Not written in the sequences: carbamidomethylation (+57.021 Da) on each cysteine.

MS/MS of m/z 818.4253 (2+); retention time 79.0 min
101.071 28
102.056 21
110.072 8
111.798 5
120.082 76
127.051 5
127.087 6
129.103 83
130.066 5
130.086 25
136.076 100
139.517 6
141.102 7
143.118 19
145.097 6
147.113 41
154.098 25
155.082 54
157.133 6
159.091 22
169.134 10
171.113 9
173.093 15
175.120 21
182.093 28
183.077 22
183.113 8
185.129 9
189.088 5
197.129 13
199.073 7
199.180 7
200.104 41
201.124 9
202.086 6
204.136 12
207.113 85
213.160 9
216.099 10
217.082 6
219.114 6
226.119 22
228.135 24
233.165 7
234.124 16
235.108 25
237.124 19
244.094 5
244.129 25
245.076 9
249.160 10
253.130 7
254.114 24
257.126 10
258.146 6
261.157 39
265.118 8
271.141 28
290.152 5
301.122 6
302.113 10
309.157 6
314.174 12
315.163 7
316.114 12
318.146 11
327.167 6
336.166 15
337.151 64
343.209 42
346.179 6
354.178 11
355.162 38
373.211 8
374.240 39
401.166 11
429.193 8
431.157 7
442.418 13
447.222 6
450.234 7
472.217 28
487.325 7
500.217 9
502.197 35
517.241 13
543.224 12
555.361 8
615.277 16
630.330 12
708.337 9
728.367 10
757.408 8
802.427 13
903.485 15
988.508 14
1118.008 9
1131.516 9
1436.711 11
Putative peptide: QAATYIWDEAILNK [secure]
Modified residues: none
Theoretical neutral mass: 1634.8304 Da
Precursor error: +3.4 ppm
Protein: Large ribosomal subunit protein bL17 (rplQ, A0AA87TFS5)
Position in protein: 65-78
Fragment ions:
y(1): 147.113
y(2): 261.157
y(3): 374.240
y(4): 487.325
y(7): 802.427
y(8): 988.508
b(2): 200.104
b(3): 271.141
y(1)-H2O: 129.103
y(1)-NH3: 130.086
y(2)-NH3: 244.129
b(2)-H2O: 182.093
b(2)-NH3: 183.077
b(3)-H2O: 253.130
b(3)-NH3: 254.114
b(4)-H2O: 354.178
b(4)-NH3: 355.162
b(5)-H2O: 517.241
b(6)-H2O: 630.330
b(10)-H2O: 1131.516
a(1): 101.071
EAI internal: 314.174
DEA internal: 316.114
WDE internal: 431.157
WDEA internal: 502.197
imm(E): 102.056
imm(Y): 136.076
imm(W): 159.091

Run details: Sample details: organism: Treponema sp. T19; material: cell pellet. The enzyme used for digestion was trypsin. The experiment used Q Exactive as its mass spectrometer.